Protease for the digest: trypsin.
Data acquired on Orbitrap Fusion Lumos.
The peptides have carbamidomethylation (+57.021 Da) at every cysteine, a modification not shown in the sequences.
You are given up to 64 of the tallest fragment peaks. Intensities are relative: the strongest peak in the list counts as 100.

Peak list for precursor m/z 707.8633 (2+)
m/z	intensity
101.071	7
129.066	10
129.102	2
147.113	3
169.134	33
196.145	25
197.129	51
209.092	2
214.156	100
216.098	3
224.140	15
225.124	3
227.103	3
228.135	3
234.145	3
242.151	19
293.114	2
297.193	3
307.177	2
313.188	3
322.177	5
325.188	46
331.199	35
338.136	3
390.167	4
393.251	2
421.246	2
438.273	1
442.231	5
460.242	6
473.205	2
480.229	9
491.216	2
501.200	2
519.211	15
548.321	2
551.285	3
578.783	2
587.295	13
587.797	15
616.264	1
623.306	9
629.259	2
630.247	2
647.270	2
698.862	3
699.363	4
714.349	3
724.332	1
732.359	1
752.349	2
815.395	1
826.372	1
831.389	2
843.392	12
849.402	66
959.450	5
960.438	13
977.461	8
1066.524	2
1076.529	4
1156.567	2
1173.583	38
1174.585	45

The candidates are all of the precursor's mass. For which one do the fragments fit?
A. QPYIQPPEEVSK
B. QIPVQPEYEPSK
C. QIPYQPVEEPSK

Answer: B
b and y ion matches: 2 for A, 13 for B and 8 for C.

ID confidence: secure
Fragment ions: [(101.071, "a1"), (129.102, "y1-H2O"), (147.113, "y1"), (169.134, "internal PV-CO"), (197.129, "internal PV"), (209.092, "internal PE-H2O"), (214.156, "a2"), (224.140, "b2-H2O"), (225.124, "b2-NH3"), (227.103, "internal PE"), (228.135, "internal VQ"), (234.145, "y2"), (242.151, "b2"), (293.114, "internal EY"), (313.188, "y3-H2O"), (322.177, "b3-NH3"), (325.188, "internal PVQ"), (331.199, "y3"), (390.167, "internal PEY"), (421.246, "b4-NH3"), (438.273, "b4"), (442.231, "y4-H2O"), (460.242, "y4"), (480.229, "y8-H2O²⁺"), (519.211, "internal PEYE"), (548.321, "b5-H2O"), (551.285, "internal PVQPE"), (578.783, "y10-NH3²⁺"), (587.295, "y10²⁺"), (587.797, "y10²⁺ iso1"), (616.264, "internal PEYEP"), (623.306, "y5"), (698.862, "parent-H2O²⁺"), (699.363, "parent-H2O²⁺ iso1"), (714.349, "internal PVQPEY"), (752.349, "y6"), (831.389, "y7-H2O"), (849.402, "y7"), (959.450, "y8-H2O"), (960.438, "y8-NH3"), (977.461, "y8"), (1066.524, "b9-H2O"), (1076.529, "y9"), (1156.567, "y10-NH3"), (1173.583, "y10"), (1174.585, "y10 iso1")]